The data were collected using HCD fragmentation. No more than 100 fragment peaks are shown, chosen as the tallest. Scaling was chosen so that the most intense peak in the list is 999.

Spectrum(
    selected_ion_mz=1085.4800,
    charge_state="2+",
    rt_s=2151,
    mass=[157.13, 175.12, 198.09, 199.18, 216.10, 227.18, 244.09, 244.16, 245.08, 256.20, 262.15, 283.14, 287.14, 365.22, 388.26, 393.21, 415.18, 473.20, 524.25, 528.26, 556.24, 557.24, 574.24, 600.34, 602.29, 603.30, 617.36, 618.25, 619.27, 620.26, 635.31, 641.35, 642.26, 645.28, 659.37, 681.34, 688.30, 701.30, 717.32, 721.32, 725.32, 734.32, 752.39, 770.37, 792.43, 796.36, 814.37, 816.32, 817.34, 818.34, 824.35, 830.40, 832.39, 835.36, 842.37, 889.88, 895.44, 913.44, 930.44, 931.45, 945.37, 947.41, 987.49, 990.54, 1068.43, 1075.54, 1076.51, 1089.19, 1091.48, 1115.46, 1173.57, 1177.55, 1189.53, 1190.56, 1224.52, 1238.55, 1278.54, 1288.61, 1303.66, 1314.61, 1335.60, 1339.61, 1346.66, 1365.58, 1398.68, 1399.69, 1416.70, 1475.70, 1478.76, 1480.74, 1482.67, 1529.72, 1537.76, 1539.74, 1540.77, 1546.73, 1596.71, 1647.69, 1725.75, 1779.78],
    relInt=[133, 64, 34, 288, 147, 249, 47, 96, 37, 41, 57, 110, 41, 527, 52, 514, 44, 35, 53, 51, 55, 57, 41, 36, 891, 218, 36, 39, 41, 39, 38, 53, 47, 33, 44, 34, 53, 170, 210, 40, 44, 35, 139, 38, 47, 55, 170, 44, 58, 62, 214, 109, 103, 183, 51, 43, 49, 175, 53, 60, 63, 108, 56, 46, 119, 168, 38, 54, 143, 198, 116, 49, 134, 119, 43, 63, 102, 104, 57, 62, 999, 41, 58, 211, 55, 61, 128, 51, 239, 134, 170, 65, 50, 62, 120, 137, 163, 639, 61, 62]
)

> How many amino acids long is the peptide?
19 residues in total.

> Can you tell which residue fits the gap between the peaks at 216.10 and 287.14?
The step is 71.04; alanine (A) has residue mass 71.04 and matches it.

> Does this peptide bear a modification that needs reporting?
Yes, it bears carbamidomethylation on C11.

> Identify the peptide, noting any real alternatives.
SQASAENFPFC[Carbamidomethyl]TIDPNESR
Probability: 99%

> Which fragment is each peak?
175.12  y1
198.09  b2-H2O
216.10  b2
262.15  y2
287.14  b3
556.24  b6-H2O
602.29  y5
688.30  b7
717.32  y6
734.32  int(PFC[Carbamidomethyl]TID)
818.34  b8-NH3
830.40  y7
835.36  b8
913.44  y8-H2O
931.45  y8
1091.48  y9
1238.55  y10
1335.60  y11
1482.67  y12
1596.71  y13
1725.75  y14
1779.78  b16

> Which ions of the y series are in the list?
y1, y2, y5, y6, y7, y8, y9, y10, y11, y12, y13 and y14.

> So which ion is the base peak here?
The annotation at m/z 1335.60 is y11, which stands for the last 11 residues (PFCTIDPNESR), charge 1+.

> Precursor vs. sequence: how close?
From the calculated m/z, 1085.4789, an error of +1.0 ppm follows.

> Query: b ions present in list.
b2, b3, b7, b8 and b16.